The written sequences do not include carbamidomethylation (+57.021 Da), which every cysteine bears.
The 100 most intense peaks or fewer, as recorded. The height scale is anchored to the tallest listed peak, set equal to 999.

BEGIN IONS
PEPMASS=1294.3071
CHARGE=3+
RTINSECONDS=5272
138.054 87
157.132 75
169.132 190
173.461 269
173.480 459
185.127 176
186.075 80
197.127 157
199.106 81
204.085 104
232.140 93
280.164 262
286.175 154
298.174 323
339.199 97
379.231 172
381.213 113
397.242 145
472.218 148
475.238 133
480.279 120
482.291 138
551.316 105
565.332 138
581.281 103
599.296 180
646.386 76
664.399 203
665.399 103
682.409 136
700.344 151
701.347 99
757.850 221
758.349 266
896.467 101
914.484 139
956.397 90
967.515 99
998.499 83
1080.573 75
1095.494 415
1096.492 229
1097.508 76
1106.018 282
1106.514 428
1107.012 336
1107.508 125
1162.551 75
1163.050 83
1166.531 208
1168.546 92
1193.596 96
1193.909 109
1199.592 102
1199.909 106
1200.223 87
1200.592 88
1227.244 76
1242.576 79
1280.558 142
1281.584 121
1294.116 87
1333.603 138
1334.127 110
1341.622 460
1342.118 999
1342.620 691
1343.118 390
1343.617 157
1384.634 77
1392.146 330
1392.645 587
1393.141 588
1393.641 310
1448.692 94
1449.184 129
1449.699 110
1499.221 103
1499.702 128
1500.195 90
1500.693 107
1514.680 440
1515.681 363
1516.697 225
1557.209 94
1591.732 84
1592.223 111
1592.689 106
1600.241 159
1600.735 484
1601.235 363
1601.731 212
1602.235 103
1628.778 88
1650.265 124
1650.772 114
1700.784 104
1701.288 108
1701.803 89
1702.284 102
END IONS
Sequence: LATPVTVSDTITPTCLPTNGDVLPHNAPCYVTGWGR, 99%
Theoretical neutral mass: 3879.8924 Da | Mass error: +1.8 ppm | Matched intensity: 68% | Backbone bonds with an ion: 17 of 35 | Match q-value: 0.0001 | From protein: pancreatic elastase II (ROHU_014835, A0A498NRA9) | Location: 124-159 | Measured neutral mass: 3879.899 Da | Order taken from the database: L1-A2, P4-V5, T6-V7, S8-D9, P13-T14, P17-L23, P24-H25, P28-T32, G33-W34, G35-R36
Matched peaks: 157.132: a2+, 185.127: b2+, 232.140: y2+, 280.164: int. TPV-H2O, 286.175: b3+, 298.174: int. TPV, 397.242: int. PVTV, 472.218: int. PTCL, 475.238: y4+, 482.291: b5+, 565.332: b6-H2O+, 599.296: int. PVTVSD, 664.399: b7-H2O+, 665.399: b7-H2O+ iso1, 682.409: b7+, 757.850: y13++, 758.349: y13++ iso1, 967.515: b10-H2O+, 1080.573: b11-H2O+, 1095.494: y9+, 1096.492: y9+ iso1, 1106.018: y20++, 1106.514: y20++ iso1, 1107.012: y20++ iso2, 1107.508: y20++ iso3, 1162.551: y21++, 1163.050: y21++ iso1, 1166.531: y10+, 1242.576: y22++, 1280.558: y11+, 1341.622: y24++, 1342.118: y24++ iso1, 1342.620: y24++ iso2, 1343.118: y24++ iso3, 1392.146: y25++, 1392.645: y25++ iso1, 1393.141: y25++ iso2, 1393.641: y25++ iso3, 1448.692: y26++, 1449.184: y26++ iso1, 1499.221: y27++, 1514.680: y13+, 1515.681: y13+ iso1, 1516.697: y13+ iso2, 1591.732: y29-NH3++, 1592.223: y29-NH3++ iso1, 1600.241: y29++, 1600.735: y29++ iso1, 1601.235: y29++ iso2, 1601.731: y29++ iso3

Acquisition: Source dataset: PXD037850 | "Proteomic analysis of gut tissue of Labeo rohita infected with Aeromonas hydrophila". Organism(s): Labeo rohita. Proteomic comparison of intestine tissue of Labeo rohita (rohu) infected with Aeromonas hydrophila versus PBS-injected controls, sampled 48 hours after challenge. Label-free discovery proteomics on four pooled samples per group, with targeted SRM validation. Experimental condition: material: intestine tissue; treatment: vehicle (PBS injection); time: 48 hours post infection. Peptides were produced with trypsin as the protease. How were the spectra acquired? On Orbitrap Fusion, using HCD.